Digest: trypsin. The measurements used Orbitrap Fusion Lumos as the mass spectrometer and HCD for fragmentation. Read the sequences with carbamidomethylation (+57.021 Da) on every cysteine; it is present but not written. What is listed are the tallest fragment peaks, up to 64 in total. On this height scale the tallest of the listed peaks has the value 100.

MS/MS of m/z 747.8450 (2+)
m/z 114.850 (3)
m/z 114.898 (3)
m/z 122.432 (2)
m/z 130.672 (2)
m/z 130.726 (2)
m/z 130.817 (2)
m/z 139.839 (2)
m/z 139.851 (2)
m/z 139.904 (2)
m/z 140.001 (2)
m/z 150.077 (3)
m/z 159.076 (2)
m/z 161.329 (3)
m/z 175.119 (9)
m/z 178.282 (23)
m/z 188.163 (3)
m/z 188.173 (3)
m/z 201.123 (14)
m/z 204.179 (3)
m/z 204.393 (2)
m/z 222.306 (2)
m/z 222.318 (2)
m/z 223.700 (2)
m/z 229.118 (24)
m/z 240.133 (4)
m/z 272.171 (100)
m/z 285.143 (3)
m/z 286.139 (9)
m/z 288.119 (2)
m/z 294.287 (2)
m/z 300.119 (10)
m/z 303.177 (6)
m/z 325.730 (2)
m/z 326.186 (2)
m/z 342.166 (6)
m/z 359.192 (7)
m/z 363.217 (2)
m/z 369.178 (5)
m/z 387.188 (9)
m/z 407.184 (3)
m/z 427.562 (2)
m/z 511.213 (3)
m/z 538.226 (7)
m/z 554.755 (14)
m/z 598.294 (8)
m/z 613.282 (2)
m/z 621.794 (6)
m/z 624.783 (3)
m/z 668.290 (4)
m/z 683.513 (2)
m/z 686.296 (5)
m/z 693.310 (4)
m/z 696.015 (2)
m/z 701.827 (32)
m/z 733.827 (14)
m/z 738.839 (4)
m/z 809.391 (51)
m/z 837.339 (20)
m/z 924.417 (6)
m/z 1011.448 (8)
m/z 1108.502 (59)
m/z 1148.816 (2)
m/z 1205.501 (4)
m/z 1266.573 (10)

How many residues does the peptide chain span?
The peptide is 14 residues long.

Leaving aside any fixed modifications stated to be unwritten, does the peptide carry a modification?
Negative.

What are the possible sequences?
VEGTPSDPNPNDPR
Probability correct: 99%

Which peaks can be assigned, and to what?
internal GT at 159.076, y1 at 175.119, a2 at 201.123, b2 at 229.118, y2 at 272.171, b3 at 286.139, internal EGT at 288.119, internal PSD at 300.119, a4 at 359.192, b4-18 at 369.178, b4 at 387.188, internal PSDPN at 511.213, internal PNPND at 538.226, y10(2+) at 554.755, y5 at 598.294, y12-18(2+) at 624.783, b7-18 at 668.290, b7 at 686.296, p-18(2+) at 738.839, y7 at 809.391, y8 at 924.417, y9 at 1011.448, b12-18 at 1205.501, y12 at 1266.573

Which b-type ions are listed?
b2, b3, b4 and b7.

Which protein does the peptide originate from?
Mannose-1-phosphate guanylyltransferase regulatory subunit alpha (GMPPA, Q96IJ6), residues 353 to 366.

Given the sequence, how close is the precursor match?
Theoretical m/z 747.8446; mass error +0.5 ppm.

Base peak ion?
The peak at m/z 272.171 is y2: the last 2 residues (PR), charge 1+.